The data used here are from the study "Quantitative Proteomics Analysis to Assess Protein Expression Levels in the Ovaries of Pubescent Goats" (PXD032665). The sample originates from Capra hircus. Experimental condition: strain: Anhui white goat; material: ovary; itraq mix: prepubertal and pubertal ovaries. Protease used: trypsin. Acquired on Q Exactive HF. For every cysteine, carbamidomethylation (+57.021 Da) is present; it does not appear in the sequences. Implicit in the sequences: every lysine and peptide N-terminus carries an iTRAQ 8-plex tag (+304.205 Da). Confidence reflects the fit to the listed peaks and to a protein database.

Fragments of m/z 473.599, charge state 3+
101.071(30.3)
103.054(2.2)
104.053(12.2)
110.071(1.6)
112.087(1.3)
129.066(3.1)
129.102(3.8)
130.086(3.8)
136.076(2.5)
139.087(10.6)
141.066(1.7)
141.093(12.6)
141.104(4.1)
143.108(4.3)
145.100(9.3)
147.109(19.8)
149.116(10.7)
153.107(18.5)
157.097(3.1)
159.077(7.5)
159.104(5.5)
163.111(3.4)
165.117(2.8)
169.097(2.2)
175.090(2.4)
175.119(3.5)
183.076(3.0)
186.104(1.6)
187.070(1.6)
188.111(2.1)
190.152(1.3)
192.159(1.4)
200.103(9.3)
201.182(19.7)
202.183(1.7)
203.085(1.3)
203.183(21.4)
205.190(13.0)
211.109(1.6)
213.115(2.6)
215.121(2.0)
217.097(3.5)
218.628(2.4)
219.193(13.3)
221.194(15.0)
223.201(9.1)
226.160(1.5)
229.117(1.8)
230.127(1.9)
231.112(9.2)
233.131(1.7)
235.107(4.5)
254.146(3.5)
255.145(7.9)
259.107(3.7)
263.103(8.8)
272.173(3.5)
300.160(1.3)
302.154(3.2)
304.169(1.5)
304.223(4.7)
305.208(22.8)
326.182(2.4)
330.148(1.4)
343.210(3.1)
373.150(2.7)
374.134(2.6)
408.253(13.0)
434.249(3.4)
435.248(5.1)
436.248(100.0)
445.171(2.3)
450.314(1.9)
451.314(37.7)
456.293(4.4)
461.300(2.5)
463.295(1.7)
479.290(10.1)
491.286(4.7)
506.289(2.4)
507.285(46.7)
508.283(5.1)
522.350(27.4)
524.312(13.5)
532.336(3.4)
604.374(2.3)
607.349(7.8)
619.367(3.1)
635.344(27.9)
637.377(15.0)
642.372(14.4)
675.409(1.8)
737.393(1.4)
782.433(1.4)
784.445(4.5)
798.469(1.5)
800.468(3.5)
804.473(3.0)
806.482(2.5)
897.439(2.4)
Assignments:
101.071  Imm-Q
104.053  Imm-M
226.160  y(1)++
305.208  whole tag
408.253  a(1)
436.248  b(1)
451.314  y(1)
479.290  a(2)
507.285  b(2)
522.350  y(2)
607.349  a(3)
619.367  y(3)-H2O
635.344  b(3)
637.377  y(3)
784.445  y(4)
897.439  b(5)
Likeliest peptide: MAQFDAK
Match confidence: confident, 99%
Formula: C49[13C]14H103N15[15N]2O17S | Calculated monoisotopic mass: 1417.7849 Da | Measured neutral mass: 1417.775 Da | Order taken from the database: none